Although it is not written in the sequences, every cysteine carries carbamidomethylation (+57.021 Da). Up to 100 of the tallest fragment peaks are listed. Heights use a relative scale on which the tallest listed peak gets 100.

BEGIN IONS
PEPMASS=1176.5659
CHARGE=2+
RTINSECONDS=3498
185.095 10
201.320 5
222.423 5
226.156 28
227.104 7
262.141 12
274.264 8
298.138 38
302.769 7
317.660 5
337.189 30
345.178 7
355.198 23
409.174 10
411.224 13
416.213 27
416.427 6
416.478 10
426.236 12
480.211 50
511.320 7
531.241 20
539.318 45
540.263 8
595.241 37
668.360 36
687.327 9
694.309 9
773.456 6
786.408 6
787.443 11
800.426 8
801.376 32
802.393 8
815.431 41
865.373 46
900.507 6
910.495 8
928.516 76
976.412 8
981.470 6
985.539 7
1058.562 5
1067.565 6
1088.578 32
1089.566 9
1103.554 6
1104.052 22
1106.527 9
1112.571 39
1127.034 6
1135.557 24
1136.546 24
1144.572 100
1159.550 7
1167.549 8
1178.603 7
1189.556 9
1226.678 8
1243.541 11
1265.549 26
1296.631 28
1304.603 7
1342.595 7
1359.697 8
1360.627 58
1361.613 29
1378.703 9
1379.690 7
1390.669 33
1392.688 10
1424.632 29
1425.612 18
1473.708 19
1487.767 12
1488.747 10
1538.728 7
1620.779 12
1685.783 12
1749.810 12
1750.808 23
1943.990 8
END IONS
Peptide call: KPEAIEFIGNM[Oxidation]LQGNVDAM[Oxidation]DK
Assignment confidence: 0.99
Modified residues: oxidation on M11 and oxidation on M19; Chemical formula: C100H162N26O35S2; Theoretical neutral mass: 2351.1137 Da; Precursor mass error: +1.5 ppm; Bonds covered: 16 of 20; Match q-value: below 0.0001; Protein match: Larval serum protein 1 beta chain (Lsp1beta, P11996); Position in protein: 424-444; Taxon: Drosophila melanogaster; Residues the ladder does not order: K1-P2, N10-M11, G14-N15, D20-K21
Identified fragments: y2 = 262.141, y3 = 409.174, y4 = 480.211, y5 = 595.241, y6 = 694.309, y8 = 865.373, y10 = 1106.527, y13 = 1424.632, b2 = 226.156, b3 = 355.198, b4 = 426.236, b5 = 539.318, b6 = 668.360, b7 = 815.431, b8 = 928.516, b9 = 985.539, b12 = 1359.697, b13 = 1487.767, y3-CH4SO = 345.178, y4-CH4SO = 416.213, y5-CH4SO = 531.241, y8-CH4SO = 801.376, y9-NH3 = 976.412, y11-CH4SO = 1189.556, y13-CH4SO = 1360.627, y14-CH4SO = 1473.708, y15-CH4SO = 1620.779, y16-CH4SO = 1749.810, b3-H2O = 337.189, b8-H2O = 910.495, prec-CH4SO++ = 1144.572, prec-H2O++ = 1167.549, internal PEA = 298.138, internal PEAI = 411.224, y16-CH4SO iso1 = 1750.808

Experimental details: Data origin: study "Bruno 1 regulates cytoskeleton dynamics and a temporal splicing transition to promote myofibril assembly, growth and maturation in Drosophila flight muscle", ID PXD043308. This one is from Drosophila melanogaster. Sample details: material: flight muscle. The protease used was trypsin. The measurements used Q Exactive HF as the mass spectrometer and HCD for fragmentation.